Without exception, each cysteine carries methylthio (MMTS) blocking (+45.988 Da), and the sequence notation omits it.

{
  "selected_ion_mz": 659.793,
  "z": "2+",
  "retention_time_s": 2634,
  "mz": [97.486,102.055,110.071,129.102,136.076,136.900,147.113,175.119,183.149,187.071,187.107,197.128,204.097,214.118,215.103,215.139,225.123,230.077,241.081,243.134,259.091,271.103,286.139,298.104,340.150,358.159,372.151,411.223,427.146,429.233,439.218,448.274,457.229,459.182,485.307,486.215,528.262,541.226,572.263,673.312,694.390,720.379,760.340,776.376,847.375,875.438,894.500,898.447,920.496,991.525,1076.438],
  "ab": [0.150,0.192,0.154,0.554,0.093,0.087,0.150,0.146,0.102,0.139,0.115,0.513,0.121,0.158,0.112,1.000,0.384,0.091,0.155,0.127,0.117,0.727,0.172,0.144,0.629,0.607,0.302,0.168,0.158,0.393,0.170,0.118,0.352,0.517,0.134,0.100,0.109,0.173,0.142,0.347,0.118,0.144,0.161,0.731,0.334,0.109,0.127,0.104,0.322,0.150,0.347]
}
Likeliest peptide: ELDNSSTISTHD
Probability: 0.99
Other possibilities: none close
Elemental formula: C52H83N15O25
Bond coverage: 9 of 11
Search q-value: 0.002
Protein's organism: Saccharomyces cerevisiae
Marked peaks:
215.14: a2
271.10: y2
340.15: b3-H2O
358.16: b3
459.18: y4
225.12: b2-H2O
673.31: y6
1076.44: y10
847.38: y8
372.15: y3
102.06: a1
541.23: b5-H2O
760.34: y7
110.07: immonium H
572.26: y5
243.13: b2
230.08: internal DN

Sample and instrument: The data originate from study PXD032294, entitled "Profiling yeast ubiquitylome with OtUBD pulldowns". Sample origin: Saccharomyces cerevisiae. Conditions of this sample: material: whole cell lysate, affinity pulldown eluate; medium: YPD; time: mid-exponential phase. Digestion enzyme: trypsin. The spectra were recorded on Q Exactive.